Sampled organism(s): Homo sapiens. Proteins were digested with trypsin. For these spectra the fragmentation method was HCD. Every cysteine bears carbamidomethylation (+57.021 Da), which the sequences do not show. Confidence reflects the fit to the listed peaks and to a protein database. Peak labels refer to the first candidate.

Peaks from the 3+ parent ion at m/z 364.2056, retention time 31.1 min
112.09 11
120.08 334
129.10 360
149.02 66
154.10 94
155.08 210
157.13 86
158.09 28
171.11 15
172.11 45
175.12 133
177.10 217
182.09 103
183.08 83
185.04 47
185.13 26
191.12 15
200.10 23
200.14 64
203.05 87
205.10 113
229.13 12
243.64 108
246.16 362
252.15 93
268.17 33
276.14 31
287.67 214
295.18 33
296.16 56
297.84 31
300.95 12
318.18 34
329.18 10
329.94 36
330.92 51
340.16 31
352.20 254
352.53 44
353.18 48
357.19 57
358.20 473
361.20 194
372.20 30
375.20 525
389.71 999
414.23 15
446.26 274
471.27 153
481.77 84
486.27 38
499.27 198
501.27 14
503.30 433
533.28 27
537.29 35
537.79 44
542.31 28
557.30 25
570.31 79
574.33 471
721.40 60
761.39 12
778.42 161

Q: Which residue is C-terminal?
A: Residue: arginine (R).

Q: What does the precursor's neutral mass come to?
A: From (m/z − 1.00728) × 3 we get 1089.595 Da.

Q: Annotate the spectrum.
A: 175.12 is y1; 246.16 is y2; 375.20 is y3; 503.30 is y4; 252.15 is y4++; 574.33 is y5; 287.67 is y5++; 721.40 is y6; 361.20 is y6++; 778.42 is y7; 389.71 is y7++; 446.26 is y8++; 297.84 is y8+++; 481.77 is y9++; 200.10 is b2; 158.09 is y1-NH3; 229.13 is y2-NH3; 357.19 is y3-H2O; 486.27 is y4-NH3; 243.64 is y4-NH3++; 557.30 is y5-NH3; 761.39 is y7-NH3; 182.09 is b2-H2O; 183.08 is b2-NH3; 295.18 is b3-H2O; 296.16 is b3-NH3; 352.20 is b4-H2O; 353.18 is b4-NH3; 499.27 is b5-H2O; 570.31 is b6-H2O; 414.23 is b8-H2O++; 172.11 is a2; 358.20 is prec-H2O+++; 157.13 is internal AL-CO; 171.11 is internal LG; 177.10 is internal GF-CO; 185.13 is internal AL; 200.14 is internal AK; 205.10 is internal GF; 276.14 is internal GFA; 318.18 is internal LGF; 329.18 is internal AKE; 112.09 is Imm-R-NH3; 120.08 is Imm-F

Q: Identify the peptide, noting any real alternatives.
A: QALGFAKEAR, probability 99%